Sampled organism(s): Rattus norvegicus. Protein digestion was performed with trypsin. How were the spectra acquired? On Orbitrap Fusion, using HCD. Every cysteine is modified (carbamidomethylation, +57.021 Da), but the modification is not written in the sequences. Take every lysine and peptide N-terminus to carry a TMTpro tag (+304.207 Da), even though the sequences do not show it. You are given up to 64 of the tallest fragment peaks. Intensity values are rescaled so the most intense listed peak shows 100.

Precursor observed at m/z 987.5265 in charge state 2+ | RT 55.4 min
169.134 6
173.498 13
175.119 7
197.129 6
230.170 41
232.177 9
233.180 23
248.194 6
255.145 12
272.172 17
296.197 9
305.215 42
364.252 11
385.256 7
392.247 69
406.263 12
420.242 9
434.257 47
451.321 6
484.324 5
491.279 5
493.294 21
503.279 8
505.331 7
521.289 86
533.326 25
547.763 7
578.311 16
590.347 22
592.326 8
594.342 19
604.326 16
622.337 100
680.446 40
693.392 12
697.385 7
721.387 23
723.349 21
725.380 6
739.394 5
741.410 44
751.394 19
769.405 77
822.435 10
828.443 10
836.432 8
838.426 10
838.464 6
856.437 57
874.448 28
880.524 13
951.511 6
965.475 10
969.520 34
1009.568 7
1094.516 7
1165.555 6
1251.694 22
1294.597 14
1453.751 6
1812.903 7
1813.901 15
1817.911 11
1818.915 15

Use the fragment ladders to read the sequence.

Precursor m/z 987.5265 at 2+ works out to 1973.038 Da neutral mass.

The y ions, taken from the C-terminus, build up from water plus a proton (19.018):
y1 175.119: +156.101 = R
y2 272.172: +97.053 = P
y3 385.256: +113.084 = L/I
y4 484.324: +99.068 = V
y6 680.446: +196.122 = a gap that may be P + V (this step gives no order)
y8 880.524: +200.078 = a gap that may be A + E (this step gives no order)
y9 1009.568: +129.044 = E
y11 1251.694: +242.126 = a gap that may be E + L/I (this step gives no order)
y13 1453.751: +202.057 = a gap that may be D + S (this step gives no order)
MH+ minus the last y ion: 520.29 = a gap that may be D + T, or E + S, after taking off the terminal +304.21 (this step gives no order)

For the b series, read from the N-terminus and start from a proton (1.007):
b1 392.247: +391.240 = S with the terminal +304.21
b2 521.289: +129.042 = E
b4 723.349: +202.060 = a gap that may be A + M, or D + S (this step gives no order)
b5 836.432: +113.083 = L/I
b6 965.475: +129.043 = E
b7 1094.516: +129.041 = E
b8 1165.555: +71.039 = A
b9 1294.597: +129.042 = E

Result: SE[gap 202.060]LEEAE[gap 196.122]VLPR, incomplete where a mass is shown. Mass does not tell L from I, so L stands for either.

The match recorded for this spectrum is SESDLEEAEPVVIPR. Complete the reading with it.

The gap of 202.060 is SD, calculated 202.059.
The gap of 196.122 is PV, calculated 196.121.
The whole peptide comes to 1973.028 Da, against 1973.038 measured.

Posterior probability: 90%
Assigned peaks:
y1 +R: 175.119
y2 +P: 272.172
y3 +I: 385.256
y4 +V: 484.324
y6 +PV: 680.446
y8 +AE: 880.524
y9 +E: 1009.568
y11 +LE: 1251.694
y13 +SD: 1453.751
b1 +S: 392.247
b2 +E: 521.289
b4 +SD: 723.349
b5 +L: 836.432
b6 +E: 965.475
b7 +E: 1094.516
b8 +A: 1165.555
b9 +E: 1294.597
y2-NH3: 255.145
b2-H2O: 503.279
a1: 364.252
a2: 493.294
int PVV: 296.197
whole tag: 305.215